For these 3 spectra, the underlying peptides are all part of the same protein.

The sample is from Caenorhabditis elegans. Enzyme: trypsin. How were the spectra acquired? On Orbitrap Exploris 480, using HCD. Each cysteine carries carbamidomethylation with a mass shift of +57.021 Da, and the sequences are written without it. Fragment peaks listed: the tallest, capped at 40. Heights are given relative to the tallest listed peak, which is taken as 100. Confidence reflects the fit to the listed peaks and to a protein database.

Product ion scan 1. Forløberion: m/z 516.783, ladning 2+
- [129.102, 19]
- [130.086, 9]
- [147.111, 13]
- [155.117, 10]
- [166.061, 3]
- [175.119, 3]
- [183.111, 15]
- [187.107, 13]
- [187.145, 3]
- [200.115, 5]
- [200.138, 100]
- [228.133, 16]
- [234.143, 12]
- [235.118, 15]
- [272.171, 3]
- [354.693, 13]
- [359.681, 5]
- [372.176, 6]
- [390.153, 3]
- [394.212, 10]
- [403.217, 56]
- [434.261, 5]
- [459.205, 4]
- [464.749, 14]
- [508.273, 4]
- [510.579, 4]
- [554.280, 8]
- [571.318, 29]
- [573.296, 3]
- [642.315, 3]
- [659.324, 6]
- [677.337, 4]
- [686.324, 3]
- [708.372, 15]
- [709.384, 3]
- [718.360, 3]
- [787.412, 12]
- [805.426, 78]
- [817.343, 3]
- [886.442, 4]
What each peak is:
* 147.111 = y(1) +K
* 234.143 = y(2) +S
* 434.261 = y(4) +SL
* 571.318 = y(5) +H
* 708.372 = y(6) +H
* 354.693 = y(6)²⁺
* 805.426 = y(7) +P
* 403.217 = y(7)²⁺
* 228.133 = b(2) +NL
* 686.324 = b(6)
* 886.442 = b(8) +LS
* 129.102 = y(1)-H2O
* 130.086 = y(1)-NH3
* 554.280 = y(5)-NH3
* 787.412 = y(7)-H2O
* 394.212 = y(7)-H2O²⁺
* 200.138 = a(2)
* 508.273 = precursor-NH3²⁺
* 235.118 = int PH
* 372.176 = int PHH
* 459.205 = int PHHS
* 659.324 = int PHHSLS
Top hit: NLPHHSLSK
Estimated confidence: 99%
Close rivals: n/a

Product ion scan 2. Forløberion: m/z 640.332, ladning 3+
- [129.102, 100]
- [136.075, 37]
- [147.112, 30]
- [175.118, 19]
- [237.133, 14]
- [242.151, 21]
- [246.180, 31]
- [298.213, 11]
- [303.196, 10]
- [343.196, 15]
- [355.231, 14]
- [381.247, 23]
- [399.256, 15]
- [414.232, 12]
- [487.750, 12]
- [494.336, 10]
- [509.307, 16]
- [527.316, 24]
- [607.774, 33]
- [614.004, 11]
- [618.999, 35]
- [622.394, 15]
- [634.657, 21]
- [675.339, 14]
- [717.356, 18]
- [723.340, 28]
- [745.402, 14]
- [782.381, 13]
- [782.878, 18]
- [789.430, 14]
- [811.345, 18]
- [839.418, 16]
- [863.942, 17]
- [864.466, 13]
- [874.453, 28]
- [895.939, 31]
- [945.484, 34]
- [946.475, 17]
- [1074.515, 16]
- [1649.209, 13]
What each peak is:
* 147.112 = y(1) +K
* 246.180 = y(2) +V
* 745.402 = y(7)
* 874.453 = y(8) +E
* 945.484 = y(9) +A
* 1074.515 = y(10) +E
* 675.339 = y(12)²⁺ +M(+15.99)K
* 782.381 = y(14)²⁺ +DV
* 895.939 = y(16)²⁺ +NI
* 717.356 = b(6)
* 487.750 = b(8)²⁺ +KE
* 723.340 = b(13)²⁺
* 129.102 = y(1)-H2O
* 527.316 = y(5)-H2O
* 863.942 = y(16)-CH4SO²⁺
* 414.232 = b(7)-H2O²⁺
* 618.999 = precursor-CH4SO³⁺
* 634.657 = precursor-NH3³⁺
* 242.151 = int AAV
* 782.878 = y(14)²⁺ iso1
Top hit: KNIDVM(+15.99)KEAEEAAVEVK
Estimated confidence: 99%
Close rivals: n/a

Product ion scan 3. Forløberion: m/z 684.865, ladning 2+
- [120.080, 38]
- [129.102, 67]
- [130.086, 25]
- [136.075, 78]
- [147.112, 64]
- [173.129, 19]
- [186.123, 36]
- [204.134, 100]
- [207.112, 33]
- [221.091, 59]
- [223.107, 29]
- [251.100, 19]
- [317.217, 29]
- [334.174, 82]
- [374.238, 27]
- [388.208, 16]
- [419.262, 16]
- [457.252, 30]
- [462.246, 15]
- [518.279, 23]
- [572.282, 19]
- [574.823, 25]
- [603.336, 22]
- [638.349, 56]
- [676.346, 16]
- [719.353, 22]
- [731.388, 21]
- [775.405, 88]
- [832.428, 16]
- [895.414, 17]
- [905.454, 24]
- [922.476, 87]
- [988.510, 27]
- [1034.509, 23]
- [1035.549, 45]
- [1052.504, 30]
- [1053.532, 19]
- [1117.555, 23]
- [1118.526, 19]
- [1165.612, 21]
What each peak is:
* 147.112 = y(1) +K
* 204.134 = y(2) +G
* 317.217 = y(3) +I
* 638.349 = y(6) +SSF
* 775.405 = y(7) +H
* 388.208 = y(7)²⁺
* 922.476 = y(8) +F
* 1035.549 = y(9) +L
* 518.279 = y(9)²⁺
* 574.823 = y(10)²⁺ +L
* 603.336 = y(11)²⁺ +G
* 221.091 = b(2) +YG
* 334.174 = b(3) +L
* 731.388 = b(6) +LFH
* 905.454 = b(8) +SS
* 1052.504 = b(9) +F
* 1165.612 = b(10) +I
* 129.102 = y(1)-H2O
* 130.086 = y(1)-NH3
* 186.123 = y(2)-H2O
* 1034.509 = b(9)-H2O
* 676.346 = precursor-NH3²⁺
* 120.080 = imm. F
* 136.075 = imm. Y
Top hit: YGLLFHSSFIGK
Estimated confidence: 90%
Close rivals: n/a

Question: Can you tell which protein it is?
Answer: Nucleolar protein 56 (nol-56, Q21276).

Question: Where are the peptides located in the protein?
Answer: NLPHHSLSK (138-146), YGLLFHSSFIGK (354-365), KNIDVMKEAEEAAVEVK (422-438).

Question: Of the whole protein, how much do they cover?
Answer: 38 of 486 residues (8%).